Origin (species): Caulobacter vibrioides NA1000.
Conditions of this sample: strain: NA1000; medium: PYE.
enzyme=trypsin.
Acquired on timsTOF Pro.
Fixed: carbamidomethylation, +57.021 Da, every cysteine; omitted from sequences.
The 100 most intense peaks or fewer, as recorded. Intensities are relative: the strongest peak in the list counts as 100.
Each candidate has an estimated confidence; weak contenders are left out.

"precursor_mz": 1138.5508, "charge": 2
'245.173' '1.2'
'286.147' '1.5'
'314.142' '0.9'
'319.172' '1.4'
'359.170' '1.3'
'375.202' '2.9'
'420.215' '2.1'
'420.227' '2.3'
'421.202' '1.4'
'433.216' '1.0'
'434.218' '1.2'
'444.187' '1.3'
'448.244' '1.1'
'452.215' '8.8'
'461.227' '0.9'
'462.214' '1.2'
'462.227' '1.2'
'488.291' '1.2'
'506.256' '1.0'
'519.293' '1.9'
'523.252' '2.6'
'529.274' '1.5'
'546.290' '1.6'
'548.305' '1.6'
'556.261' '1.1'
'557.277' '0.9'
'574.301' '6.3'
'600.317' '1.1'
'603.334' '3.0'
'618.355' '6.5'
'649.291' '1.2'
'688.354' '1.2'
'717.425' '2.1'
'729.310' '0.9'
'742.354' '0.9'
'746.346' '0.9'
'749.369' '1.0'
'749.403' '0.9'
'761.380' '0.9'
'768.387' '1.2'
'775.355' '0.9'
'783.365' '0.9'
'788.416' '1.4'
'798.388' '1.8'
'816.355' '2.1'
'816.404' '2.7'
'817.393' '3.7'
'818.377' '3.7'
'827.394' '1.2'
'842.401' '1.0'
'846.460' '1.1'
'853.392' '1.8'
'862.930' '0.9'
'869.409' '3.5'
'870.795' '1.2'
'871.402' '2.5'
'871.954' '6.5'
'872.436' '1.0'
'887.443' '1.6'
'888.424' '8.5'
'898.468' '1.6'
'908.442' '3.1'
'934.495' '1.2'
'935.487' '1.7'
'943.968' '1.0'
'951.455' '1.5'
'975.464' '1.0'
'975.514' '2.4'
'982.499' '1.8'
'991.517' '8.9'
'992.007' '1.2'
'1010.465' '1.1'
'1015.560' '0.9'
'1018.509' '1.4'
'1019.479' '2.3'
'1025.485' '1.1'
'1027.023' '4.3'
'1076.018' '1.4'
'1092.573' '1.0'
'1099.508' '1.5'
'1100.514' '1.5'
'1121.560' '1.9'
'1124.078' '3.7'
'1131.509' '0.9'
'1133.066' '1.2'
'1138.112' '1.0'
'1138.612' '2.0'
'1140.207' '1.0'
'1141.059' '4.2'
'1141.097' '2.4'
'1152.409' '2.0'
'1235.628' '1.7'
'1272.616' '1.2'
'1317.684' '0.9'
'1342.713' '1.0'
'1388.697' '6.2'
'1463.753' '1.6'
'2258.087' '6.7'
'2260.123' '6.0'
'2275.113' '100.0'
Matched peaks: no assignments
Possible identities: unidentified